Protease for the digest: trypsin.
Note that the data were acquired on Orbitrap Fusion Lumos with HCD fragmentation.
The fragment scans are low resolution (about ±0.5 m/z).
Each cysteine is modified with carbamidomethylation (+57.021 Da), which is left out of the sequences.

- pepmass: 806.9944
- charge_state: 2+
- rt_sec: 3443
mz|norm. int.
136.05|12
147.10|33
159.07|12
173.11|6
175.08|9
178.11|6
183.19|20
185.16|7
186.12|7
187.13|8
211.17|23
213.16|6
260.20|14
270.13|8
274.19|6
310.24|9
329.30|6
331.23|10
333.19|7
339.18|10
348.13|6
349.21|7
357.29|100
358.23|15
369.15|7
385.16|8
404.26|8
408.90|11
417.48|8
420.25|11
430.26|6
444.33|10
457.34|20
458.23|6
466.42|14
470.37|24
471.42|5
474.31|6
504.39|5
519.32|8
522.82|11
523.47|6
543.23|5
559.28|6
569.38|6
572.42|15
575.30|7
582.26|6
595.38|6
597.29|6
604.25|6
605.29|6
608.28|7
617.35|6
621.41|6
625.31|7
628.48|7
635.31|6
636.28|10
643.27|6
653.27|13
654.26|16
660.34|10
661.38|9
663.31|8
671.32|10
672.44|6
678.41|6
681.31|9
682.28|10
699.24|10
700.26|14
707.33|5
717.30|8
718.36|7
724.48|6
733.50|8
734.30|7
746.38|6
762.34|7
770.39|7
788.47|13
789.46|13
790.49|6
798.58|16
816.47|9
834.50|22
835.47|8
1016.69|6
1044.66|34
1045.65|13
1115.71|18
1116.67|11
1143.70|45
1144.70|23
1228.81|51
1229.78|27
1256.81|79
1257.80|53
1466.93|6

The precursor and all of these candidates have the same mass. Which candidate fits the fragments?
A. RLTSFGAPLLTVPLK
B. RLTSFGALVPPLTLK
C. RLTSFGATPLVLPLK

Answer: C

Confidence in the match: 99%
Peak annotations: 147.10 is y1, 260.20 is y2, 270.13 is b2, 357.29 is y3, 358.23 is y3 M+1, 430.26 is a4, 466.42 is b9++, 470.37 is y4, 471.42 is y4 M+1, 522.82 is b10++, 572.42 is b11++, 605.29 is b5, 733.50 is b7, 816.47 is b8-H2O, 834.50 is b8, 835.47 is b8 M+1, 1016.69 is a10, 1044.66 is b10, 1045.65 is b10 M+1, 1115.71 is a11, 1143.70 is b11, 1144.70 is b11 M+1, 1228.81 is a12, 1256.81 is b12, 1257.80 is b12 M+1, 1466.93 is b14